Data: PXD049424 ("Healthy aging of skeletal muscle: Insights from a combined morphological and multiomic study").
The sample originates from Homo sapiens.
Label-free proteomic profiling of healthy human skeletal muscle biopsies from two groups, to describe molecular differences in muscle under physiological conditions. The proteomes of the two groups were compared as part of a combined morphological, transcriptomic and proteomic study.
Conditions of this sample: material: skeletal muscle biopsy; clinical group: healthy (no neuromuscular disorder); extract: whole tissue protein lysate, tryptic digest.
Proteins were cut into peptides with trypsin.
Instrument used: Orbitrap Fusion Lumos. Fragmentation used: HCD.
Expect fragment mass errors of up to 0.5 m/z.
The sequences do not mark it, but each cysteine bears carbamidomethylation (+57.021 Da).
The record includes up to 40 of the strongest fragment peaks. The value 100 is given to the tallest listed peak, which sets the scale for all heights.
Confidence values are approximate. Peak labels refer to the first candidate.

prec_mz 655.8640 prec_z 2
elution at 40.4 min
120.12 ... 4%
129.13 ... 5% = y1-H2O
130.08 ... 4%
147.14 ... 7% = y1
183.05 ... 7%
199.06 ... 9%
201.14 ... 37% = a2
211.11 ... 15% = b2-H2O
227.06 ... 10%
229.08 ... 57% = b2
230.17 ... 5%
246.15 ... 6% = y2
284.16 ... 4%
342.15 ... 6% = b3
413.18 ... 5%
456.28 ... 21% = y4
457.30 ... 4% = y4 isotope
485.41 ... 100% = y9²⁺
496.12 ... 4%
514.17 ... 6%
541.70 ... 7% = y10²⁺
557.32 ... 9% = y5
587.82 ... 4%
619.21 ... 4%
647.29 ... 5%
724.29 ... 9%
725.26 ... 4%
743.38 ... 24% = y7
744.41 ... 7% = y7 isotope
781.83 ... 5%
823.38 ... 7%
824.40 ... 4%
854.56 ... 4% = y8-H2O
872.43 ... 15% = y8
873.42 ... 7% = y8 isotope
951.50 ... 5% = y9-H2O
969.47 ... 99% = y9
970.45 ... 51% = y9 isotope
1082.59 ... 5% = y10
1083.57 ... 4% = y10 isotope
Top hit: EVIPEGETPIVK
Posterior probability: 99%
Could also be: n/a
Modifications: none
Molecular formula: C59H99N13O20
Error: +0.4 ppm
Intensity explained: 83%
Cleavages seen: 8 of 11
Protein match: Isoform 12 of Titin (TTN, Q8WZ42-12)
Taxon: Homo sapiens
Order not fixed by the main ion series: E1-V2, G6-E7, P9-I10